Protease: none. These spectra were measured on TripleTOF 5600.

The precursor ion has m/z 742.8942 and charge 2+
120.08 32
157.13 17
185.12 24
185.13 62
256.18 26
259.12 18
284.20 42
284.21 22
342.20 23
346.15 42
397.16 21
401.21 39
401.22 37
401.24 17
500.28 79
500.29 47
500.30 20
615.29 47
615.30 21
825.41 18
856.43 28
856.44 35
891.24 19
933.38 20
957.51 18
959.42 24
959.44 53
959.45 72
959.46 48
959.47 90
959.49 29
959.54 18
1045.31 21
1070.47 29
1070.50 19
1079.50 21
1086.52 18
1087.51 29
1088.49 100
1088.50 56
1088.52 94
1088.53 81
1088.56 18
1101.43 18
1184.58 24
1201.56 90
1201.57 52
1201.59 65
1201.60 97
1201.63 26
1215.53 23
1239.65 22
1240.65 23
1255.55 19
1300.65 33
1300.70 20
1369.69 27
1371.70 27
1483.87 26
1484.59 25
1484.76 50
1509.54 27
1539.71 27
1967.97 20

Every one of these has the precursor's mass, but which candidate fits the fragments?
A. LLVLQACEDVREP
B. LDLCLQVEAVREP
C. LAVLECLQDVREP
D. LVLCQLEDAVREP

Select C (LAVLECLQDVREP). Per candidate, the matched b and y ions number 5 for A, 5 for B, 12 for C and 4 for D.

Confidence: confident, 99%
Fragment matches: 500.28 is y4, 1201.59 is y10, 1088.50 is y9, 1484.76 is precursor, 959.46 is y8, 284.20 is b3, 401.21 is y3, 856.44 is y7, 1300.65 is y11, 1369.69 is b12, 1371.70 is y12, 1184.58 is y10-NH3, 185.12 is b2, 1240.65 is b11, 615.30 is y5, 1070.50 is y9-H2O, 157.13 is a2